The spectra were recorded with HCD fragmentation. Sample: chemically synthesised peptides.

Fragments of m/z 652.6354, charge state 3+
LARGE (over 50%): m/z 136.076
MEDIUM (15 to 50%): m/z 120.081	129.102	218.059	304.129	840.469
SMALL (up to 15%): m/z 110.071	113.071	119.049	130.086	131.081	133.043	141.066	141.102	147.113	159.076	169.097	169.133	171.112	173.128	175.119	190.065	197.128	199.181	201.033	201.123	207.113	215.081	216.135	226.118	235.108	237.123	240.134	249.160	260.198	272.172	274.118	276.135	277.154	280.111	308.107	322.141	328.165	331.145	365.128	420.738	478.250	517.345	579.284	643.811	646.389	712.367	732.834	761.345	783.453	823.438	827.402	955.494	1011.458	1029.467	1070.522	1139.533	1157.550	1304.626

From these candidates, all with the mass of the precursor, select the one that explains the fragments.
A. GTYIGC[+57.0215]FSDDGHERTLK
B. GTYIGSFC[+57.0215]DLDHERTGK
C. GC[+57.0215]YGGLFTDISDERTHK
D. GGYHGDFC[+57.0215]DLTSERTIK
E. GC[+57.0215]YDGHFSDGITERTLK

It's A: GTYIGC[+57.0215]FSDDGHERTLK. b and y ions with a match: 17 for A, 9 for B, 2 for C, 4 for D and 5 for E.

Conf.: 99%
Ion assignments: 147.113 y1, 260.198 y2, 517.345 y4, 646.389 y5, 783.453 y6, 840.469 y7, 420.738 y7^2+, 955.494 y8, 478.250 y8^2+, 1070.522 y9, 1157.550 y10, 579.284 y10^2+, 1304.626 y11, 732.834 y12^2+, 761.345 y13^2+, 159.076 b2, 322.141 b3, 129.102 y1-18, 130.086 y1-17, 823.438 y7-17, 1139.533 y10-18, 643.811 y11-18^2+, 141.066 b2-18, 304.129 b3-18, 131.081 a2, 171.112 IG internal, 190.065 GC[+57.0215]-28 internal, 207.113 FS-28 internal, 218.059 GC[+57.0215] internal, 235.108 FS internal, 249.160 YI-28 internal, 277.154 YI internal, 280.111 C[+57.0215]F-28 internal, 308.107 C[+57.0215]F internal, 331.145 IGC[+57.0215] internal, 365.128 GC[+57.0215]F internal, 110.071 imm. H, 120.081 imm. F, 133.043 imm. C(cam), 136.076 imm. Y